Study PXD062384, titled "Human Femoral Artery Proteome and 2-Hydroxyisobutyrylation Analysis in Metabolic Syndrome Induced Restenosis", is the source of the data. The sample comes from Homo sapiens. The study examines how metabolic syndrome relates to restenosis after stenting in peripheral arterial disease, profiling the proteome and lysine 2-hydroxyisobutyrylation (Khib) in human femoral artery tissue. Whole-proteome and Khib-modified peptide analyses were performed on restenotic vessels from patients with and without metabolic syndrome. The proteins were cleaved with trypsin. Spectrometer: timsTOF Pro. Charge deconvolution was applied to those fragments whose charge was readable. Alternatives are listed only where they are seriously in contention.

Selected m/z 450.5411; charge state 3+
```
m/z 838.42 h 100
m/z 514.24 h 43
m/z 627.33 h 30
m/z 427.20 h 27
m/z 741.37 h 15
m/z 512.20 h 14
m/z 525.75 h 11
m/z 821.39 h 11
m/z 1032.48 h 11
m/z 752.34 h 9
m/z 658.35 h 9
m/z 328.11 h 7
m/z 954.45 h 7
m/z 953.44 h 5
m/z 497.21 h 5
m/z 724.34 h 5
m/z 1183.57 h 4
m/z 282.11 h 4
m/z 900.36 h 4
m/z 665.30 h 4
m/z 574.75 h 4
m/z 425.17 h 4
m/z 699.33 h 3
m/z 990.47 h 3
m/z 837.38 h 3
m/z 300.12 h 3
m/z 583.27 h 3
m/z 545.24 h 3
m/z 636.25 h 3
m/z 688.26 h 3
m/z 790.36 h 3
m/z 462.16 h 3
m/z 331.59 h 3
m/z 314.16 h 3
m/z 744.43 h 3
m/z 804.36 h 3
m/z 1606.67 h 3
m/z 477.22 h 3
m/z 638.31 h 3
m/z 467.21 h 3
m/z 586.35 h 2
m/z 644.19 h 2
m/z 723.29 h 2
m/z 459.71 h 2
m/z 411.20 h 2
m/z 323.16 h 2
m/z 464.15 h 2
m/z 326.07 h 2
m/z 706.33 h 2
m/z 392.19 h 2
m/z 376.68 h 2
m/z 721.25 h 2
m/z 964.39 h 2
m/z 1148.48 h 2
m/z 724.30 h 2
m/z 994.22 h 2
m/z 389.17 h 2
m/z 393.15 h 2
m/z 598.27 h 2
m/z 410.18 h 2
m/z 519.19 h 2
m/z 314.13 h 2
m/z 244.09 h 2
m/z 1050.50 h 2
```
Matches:
1) SPDPDPNLSHDR 99%
Molecular formula: C55H84N18O22 | Calculated mass: 1348.6008 Da | Share of listed intensity explained: 73% | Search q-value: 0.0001 | Taxon: Homo sapiens | Observed mass: 1348.601 Da
Fragment annotation: b3-H2O = 282.11, b3 = 300.12, y5++ = 314.16, internal-DPD = 328.11, y3-NH3 = 410.18, y7-NH3++ = 411.20, internal-PDPD = 425.17, y3 = 427.20, y8++ = 477.22, y4-NH3 = 497.21, b5 = 512.20, y4 = 514.24, y9++ = 525.75, y10-NH3++ = 574.75, y10++ = 583.27, y5 = 627.33, b7 = 723.29, y6-NH3 = 724.34, y6 = 741.37, y7-NH3 = 821.39, y7 = 838.42, y8 = 953.44, y9-H2O = 1032.48, y9 = 1050.50, y10-NH3 = 1148.48